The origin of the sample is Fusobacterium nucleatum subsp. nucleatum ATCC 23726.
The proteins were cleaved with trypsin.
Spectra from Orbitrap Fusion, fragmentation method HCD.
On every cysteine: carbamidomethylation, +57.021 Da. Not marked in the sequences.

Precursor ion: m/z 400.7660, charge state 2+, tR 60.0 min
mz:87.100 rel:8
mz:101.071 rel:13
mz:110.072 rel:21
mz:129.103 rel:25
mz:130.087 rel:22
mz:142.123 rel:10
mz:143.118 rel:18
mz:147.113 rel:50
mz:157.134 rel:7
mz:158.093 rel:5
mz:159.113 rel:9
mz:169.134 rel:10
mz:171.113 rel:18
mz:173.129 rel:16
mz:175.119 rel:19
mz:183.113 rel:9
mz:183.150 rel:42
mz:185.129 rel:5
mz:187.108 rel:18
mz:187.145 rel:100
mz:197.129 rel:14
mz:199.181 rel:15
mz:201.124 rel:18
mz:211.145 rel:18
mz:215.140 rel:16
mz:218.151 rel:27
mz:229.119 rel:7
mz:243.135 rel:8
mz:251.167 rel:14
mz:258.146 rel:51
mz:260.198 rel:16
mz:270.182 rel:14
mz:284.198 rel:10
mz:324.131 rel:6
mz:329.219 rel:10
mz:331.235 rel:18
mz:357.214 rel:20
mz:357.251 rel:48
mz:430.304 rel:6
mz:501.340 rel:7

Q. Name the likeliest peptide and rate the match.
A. ISVAVIAK (99%)

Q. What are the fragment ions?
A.
- 147.11: y1
- 218.15: y2
- 331.24: y3
- 430.30: y4
- 501.34: y5
- 201.12: b2
- 129.10: y1-H2O
- 130.09: y1-NH3
- 183.11: b2-H2O
- 173.13: a2
- 258.15: int(SVA)
- 270.18: int(VAV)
- 284.20: int(AVI)
- 357.21: int(SVAV)

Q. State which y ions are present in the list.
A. y1, y2, y3, y4 and y5.

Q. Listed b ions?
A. b2.